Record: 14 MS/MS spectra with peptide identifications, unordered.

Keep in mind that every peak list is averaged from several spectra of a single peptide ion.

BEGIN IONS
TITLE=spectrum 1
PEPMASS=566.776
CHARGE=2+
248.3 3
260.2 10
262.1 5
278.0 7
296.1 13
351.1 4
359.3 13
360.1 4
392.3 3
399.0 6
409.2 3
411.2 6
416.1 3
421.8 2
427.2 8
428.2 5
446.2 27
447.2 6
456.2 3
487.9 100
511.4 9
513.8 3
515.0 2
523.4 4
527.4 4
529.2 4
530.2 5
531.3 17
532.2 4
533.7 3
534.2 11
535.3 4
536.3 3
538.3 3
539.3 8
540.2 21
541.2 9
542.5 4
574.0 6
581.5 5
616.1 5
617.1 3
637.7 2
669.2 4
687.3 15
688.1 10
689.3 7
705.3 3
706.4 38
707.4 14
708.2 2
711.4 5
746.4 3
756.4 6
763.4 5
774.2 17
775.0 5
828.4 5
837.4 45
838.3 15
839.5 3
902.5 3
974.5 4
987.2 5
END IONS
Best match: ASHMFLSPDK
Probability: 99%
Organism: Escherichia coli
Matched peaks: y2 = 262.1, b3 = 296.1, y3 = 359.3, y3 isotope = 360.1, b4-H2O = 409.2, b4 = 427.2, y4 = 446.2, y4 isotope = 447.2, y8++ = 487.9, y9++ = 531.3, b6-H2O = 669.2, b6 = 687.3, y6 = 706.4, y6 isotope = 707.4, b7-H2O = 756.4, b7 = 774.2, y7 = 837.4, y7 isotope = 838.3, y8 = 974.5

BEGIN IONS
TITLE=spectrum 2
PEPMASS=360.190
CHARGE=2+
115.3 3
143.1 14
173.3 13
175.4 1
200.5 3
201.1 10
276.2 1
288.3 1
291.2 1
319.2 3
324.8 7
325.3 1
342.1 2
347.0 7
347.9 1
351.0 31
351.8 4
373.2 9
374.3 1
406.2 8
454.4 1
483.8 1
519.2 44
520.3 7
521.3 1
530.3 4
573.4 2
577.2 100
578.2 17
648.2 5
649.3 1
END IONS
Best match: AAGFPEK
Probability: 99%
Organism: Escherichia coli
Matched peaks: a2 = 115.3, b2 = 143.1, a4 = 319.2, y6++ = 324.8, b4 = 347.0, precursor-H2O++ = 351.0, y3 = 373.2, y3 isotope = 374.3, y5 = 577.2, y5 isotope = 578.2, y6 = 648.2, y6 isotope = 649.3

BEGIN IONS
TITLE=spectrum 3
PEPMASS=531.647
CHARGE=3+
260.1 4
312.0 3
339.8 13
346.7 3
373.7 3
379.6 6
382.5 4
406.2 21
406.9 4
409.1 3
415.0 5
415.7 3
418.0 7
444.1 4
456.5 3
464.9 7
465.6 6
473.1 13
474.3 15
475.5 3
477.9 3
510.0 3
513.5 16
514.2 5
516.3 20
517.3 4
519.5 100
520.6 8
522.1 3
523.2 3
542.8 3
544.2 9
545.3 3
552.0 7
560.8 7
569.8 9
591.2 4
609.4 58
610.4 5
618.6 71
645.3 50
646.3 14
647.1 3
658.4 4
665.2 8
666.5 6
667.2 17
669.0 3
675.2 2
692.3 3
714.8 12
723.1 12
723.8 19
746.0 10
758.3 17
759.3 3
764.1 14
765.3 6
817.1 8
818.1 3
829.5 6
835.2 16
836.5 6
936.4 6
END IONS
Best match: EDLPPLVALTANVLK
Probability: 99%
Organism: Escherichia coli
Matched peaks: y2 = 260.1, y7++ = 379.6, y8-H2O++ = 406.2, y4 = 473.1, b10-H2O++ = 516.3, y5 = 544.2, y5 isotope = 545.3, y11++ = 569.8, y12++ = 618.6, y6 = 645.3, y6 isotope = 646.3, b6 = 665.2, b13++ = 667.2, b14-H2O++ = 714.8, y7 = 758.3, y7 isotope = 759.3, b7 = 764.1, y8 = 829.5, b8 = 835.2

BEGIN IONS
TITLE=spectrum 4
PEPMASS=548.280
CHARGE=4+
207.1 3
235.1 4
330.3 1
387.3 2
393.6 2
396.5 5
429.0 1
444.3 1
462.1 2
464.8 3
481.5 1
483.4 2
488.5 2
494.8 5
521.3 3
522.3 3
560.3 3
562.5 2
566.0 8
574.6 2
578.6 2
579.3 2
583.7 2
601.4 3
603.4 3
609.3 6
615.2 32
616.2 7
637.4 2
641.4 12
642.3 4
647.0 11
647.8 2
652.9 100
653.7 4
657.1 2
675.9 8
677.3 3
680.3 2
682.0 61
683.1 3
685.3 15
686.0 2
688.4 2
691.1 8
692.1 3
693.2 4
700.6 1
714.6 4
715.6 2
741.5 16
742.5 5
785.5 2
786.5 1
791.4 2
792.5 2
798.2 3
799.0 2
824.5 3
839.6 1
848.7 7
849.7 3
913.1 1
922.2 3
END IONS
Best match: FSLFTLTVDTHHPDGFISR
Probability: 99%
Organism: Escherichia coli
Matched peaks: a2 = 207.1, b2 = 235.1, y4 = 522.3, y10++ = 583.7, y16+++ = 615.2, y11++ = 641.4, y17-H2O+++ or y17-NH3+++ = 647.0, y17+++ = 652.9, y6-NH3 = 677.3, y18+++ or y12-H2O++ = 682.0, y12++ = 691.1, y13++ = 741.5, y7 = 791.4, b7-H2O = 792.5, y15++ = 848.7, y16++ = 922.2

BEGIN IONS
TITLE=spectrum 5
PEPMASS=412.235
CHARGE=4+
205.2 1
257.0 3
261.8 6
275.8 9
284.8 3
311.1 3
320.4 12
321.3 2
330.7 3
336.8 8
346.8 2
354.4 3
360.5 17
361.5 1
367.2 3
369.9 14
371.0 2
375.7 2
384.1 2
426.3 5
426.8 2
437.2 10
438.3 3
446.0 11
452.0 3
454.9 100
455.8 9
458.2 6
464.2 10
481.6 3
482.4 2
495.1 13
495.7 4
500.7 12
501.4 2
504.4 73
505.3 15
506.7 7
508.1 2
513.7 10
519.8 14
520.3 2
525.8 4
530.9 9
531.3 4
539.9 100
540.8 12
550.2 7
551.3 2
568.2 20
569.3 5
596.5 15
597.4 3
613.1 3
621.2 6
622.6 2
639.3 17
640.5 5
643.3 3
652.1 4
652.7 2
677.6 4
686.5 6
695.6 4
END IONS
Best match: AGGAPTLAVGIAHVFHK
Probability: 99%
Organism: Escherichia coli
Matched peaks: b4 = 257.0, b8++ = 320.4, b9++ or y6++ = 369.9, b6-H2O = 437.2, b6-H2O isotope = 438.3, y8++ or b11++ = 454.9, y13+++ = 464.2, b16+++ or y15-H2O+++ = 500.7, y9++ = 504.4, y10++ = 539.9, b7 = 568.2, b7 isotope = 569.3, y11++ = 596.5, b8 = 639.3

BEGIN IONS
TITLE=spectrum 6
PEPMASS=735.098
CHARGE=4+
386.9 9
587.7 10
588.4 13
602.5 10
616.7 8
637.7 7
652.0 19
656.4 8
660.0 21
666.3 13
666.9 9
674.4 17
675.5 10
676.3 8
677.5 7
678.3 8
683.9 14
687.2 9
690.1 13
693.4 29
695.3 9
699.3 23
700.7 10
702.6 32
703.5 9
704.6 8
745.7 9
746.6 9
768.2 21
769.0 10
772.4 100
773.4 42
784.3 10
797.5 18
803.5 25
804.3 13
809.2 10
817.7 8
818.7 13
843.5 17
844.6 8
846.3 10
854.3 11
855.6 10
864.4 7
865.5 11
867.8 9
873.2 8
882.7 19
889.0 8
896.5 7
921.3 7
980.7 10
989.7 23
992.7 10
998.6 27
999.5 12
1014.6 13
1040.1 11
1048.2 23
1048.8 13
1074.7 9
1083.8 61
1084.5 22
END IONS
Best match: GAHIYAEIVGYGATSDGADM[+15.9949]VAPSGEGAVR
Probability: 90%
Organism: Escherichia coli
Matched peaks: y8++ = 386.9, y6 = 588.4, b13++ = 652.0, b14++ = 702.6, y16++ = 768.2, y8 = 772.4, y8 isotope = 773.4, b16++ = 803.5, y17++ = 818.7, y9 = 843.5, y9 isotope = 844.6, b8 = 855.6, y19++ = 882.7, y21++ = 992.7, b20++ = 998.6, b21++ = 1048.2, b22++ = 1083.8

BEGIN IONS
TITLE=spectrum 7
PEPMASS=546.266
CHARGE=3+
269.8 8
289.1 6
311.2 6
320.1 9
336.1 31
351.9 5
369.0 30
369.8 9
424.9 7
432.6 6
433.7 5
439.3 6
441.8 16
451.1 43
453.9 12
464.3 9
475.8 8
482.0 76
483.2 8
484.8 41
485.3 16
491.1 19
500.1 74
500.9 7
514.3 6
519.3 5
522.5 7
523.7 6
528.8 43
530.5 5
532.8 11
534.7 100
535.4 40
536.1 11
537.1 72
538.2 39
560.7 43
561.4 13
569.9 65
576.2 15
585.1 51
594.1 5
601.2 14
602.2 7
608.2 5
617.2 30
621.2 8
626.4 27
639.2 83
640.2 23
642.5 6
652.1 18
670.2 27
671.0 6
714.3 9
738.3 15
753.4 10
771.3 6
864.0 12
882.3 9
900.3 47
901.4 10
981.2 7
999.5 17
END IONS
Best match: ESGLLGLTEVTSDC[+57.0215]R
Probability: 90%
Organism: Escherichia coli
Matched peaks: b7++ = 336.1, b4-H2O or y6++ = 369.0, b9-H2O++ = 441.8, b9++ = 451.1, b10-H2O++ = 491.1, b5 or b10++ = 500.1, y4 = 537.1, b12++ = 594.1, b7 = 670.2, b8 = 771.3, b9-H2O = 882.3, b9 = 900.3, b9 isotope = 901.4, b10 = 999.5

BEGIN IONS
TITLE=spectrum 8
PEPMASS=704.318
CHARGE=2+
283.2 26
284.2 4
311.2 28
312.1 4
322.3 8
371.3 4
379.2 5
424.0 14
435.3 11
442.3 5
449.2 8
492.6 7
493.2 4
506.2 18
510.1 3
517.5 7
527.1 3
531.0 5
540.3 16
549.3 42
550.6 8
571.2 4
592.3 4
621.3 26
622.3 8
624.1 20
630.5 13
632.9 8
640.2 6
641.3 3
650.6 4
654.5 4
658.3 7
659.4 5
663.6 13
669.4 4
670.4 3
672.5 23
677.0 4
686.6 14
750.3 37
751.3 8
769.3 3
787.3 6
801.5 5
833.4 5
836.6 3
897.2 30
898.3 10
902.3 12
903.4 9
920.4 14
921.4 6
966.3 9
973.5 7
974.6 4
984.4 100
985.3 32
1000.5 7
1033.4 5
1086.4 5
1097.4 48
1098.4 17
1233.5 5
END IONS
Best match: FYLSM[+15.9949]EDALM[+15.9949]R
Probability: 99%
Organism: Escherichia coli
Matched peaks: a2 = 283.2, b2 or y5++ = 311.2, y3 = 435.3, y7++ = 449.2, b4-H2O = 493.2, y4 = 506.2, y9-H2O++ = 540.3, y9++ = 549.3, y5 = 621.3, y5 isotope = 622.3, b5-H2O = 640.2, b5-H2O isotope = 641.3, b5 = 658.3, y6 = 750.3, y6 isotope = 751.3, b6-H2O = 769.3, b6 = 787.3, y7 = 897.2, y7 isotope = 898.3, b7 = 902.3, b7 isotope = 903.4, y8-H2O = 966.3, y8 = 984.4, y8 isotope = 985.3, b9 = 1086.4, y9 = 1097.4, y9 isotope = 1098.4, b10 = 1233.5

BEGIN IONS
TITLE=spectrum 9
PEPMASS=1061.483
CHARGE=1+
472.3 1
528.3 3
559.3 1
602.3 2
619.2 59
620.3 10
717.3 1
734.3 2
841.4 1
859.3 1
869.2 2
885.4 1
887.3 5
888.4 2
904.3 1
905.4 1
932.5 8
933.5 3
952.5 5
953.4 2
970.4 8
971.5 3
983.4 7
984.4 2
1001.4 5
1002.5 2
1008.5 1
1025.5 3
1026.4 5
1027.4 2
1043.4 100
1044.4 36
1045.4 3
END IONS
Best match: EVVDFC[+57.0215]HR
Probability: 99%
Organism: Escherichia coli
Matched peaks: y4 = 619.2, y4 isotope = 620.3, y5 = 734.3, y7 = 932.5, y7 isotope = 933.5, precursor-H2O = 1043.4

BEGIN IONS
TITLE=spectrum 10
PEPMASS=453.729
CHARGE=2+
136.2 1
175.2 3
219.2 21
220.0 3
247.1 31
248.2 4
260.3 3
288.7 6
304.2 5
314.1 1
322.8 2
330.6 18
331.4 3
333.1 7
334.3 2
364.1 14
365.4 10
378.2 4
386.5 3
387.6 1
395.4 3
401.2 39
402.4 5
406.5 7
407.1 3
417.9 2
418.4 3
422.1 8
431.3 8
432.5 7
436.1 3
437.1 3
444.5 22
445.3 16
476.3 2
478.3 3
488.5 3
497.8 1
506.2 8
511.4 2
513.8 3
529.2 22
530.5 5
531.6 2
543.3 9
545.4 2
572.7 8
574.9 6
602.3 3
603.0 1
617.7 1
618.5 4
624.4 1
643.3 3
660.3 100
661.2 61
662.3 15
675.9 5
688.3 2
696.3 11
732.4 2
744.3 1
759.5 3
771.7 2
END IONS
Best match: FVMQPER
Probability: 99%
Organism: Escherichia coli
Matched peaks: y1 = 175.2, a2 = 219.2, b2 = 247.1, y2 = 304.2, y5++ = 330.6, b3 = 378.2, y3 = 401.2, y3 isotope = 402.4, precursor-H2O++ = 444.5, b4 = 506.2, y4 = 529.2, y5-NH3 = 643.3, y5 = 660.3, b6 = 732.4, y6 = 759.5

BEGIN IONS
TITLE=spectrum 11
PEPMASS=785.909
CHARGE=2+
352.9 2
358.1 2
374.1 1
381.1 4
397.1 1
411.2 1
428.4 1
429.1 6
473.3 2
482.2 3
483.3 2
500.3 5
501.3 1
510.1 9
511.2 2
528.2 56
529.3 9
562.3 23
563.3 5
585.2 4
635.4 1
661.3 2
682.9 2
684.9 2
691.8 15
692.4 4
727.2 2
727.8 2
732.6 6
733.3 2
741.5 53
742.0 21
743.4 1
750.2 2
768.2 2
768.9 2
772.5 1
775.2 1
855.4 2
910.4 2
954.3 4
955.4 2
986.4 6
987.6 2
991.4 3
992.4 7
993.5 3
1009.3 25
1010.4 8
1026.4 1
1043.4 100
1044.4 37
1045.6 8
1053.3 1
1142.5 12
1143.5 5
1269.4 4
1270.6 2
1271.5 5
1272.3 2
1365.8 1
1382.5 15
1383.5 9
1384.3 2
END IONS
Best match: GIEEVGPNNVPYIVA
Probability: 99%
Organism: Escherichia coli
Matched peaks: b4 = 429.1, a5 = 500.3, b5-H2O = 510.1, b5-H2O isotope = 511.2, b5 = 528.2, b5 isotope = 529.3, y5 = 562.3, y5 isotope = 563.3, b6 = 585.2, y6 = 661.3, a8 = 768.2, y9 = 986.4, y9 isotope = 987.6, b10-H2O = 991.4, b10-NH3 = 992.4, b10-NH3 isotope = 993.5, b10 = 1009.3, b10 isotope = 1010.4, y10 = 1043.4, y10 isotope = 1044.4, y11 = 1142.5, y11 isotope = 1143.5, b12 = 1269.4, b12 isotope = 1270.6, y12 = 1271.5, y12 isotope = 1272.3, b13 = 1382.5, b13 isotope = 1383.5

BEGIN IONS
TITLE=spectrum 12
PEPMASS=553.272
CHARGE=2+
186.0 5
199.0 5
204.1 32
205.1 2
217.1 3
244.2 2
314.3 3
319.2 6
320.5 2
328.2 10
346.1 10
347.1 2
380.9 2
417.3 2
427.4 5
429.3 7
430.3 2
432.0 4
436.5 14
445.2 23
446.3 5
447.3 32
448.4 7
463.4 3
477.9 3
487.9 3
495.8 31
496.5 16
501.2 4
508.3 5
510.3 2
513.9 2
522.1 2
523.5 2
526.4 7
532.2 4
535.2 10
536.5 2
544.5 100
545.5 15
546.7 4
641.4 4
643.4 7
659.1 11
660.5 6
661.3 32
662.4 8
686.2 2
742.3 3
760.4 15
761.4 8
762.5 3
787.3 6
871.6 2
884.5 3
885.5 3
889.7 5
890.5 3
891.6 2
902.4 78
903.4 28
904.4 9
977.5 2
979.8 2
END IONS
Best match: DTEVVDKDGK
Probability: 99%
Organism: Escherichia coli
Matched peaks: b2-H2O = 199.0, y2 = 204.1, b2 = 217.1, y3 = 319.2, b3-H2O = 328.2, b3 = 346.1, y4-H2O = 429.3, y8-H2O++ = 436.5, b4 = 445.2, b4 isotope = 446.3, y4 = 447.3, y4 isotope = 448.4, y9++ = 495.8, precursor-H2O++ = 544.5, b6-H2O = 641.4, y6-H2O = 643.4, y6 = 661.3, y6 isotope = 662.4, y7-H2O = 742.3, y7 = 760.4, y7 isotope = 761.4, b7 = 787.3, b8-H2O = 884.5, b8 = 902.4, b8 isotope = 903.4

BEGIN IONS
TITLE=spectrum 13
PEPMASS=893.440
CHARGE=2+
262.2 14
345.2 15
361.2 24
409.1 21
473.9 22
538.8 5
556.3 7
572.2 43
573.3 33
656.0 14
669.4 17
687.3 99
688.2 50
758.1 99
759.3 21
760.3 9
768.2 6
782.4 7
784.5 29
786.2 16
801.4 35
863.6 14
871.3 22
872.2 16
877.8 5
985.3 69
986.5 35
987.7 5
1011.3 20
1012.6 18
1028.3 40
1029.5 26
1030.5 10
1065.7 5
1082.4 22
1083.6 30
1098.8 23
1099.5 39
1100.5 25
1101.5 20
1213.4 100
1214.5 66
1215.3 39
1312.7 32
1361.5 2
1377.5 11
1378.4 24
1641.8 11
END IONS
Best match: FVNLVDLNIADYM[+15.9949]DK
Probability: 99%
Organism: Escherichia coli
Matched peaks: y2 = 262.2, b3 = 361.2, y3 = 409.1, b4 = 473.9, b5-NH3 = 556.3, y4 = 572.2, y5 = 687.3, y6 = 758.1, b7-NH3 = 784.5, b7 = 801.4, y7 = 871.3, y7 isotope = 872.2, y8 = 985.3, b9-NH3 = 1011.3, b9 = 1028.3, b9 isotope = 1029.5, b10-NH3 = 1082.4, b10 = 1099.5, b10 isotope = 1100.5, y10 = 1213.4, y11 = 1312.7, b12 = 1377.5

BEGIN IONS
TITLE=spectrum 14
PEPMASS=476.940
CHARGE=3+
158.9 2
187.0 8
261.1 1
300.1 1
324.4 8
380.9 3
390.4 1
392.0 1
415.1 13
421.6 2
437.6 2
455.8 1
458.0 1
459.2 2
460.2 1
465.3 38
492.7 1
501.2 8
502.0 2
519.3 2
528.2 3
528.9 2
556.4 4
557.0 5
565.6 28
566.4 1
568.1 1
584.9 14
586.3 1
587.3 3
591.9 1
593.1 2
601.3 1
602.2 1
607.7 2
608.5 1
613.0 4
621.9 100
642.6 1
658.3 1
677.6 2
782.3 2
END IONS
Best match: GELQQLIKETAAK
Probability: 99%
Organism: Escherichia coli
Matched peaks: b2 = 187.0, y6++ = 324.4, y7++ = 380.9, y11+++ = 415.1, y8++ = 437.6, a5 = 528.2, y10++ = 565.6, y11-H2O++ = 613.0, y11++ = 621.9, b7 = 782.3

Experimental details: The analysed material came from Escherichia coli. Fragmentation was carried out by CID. Fragments were measured at unit resolution, so match them within 0.5 m/z.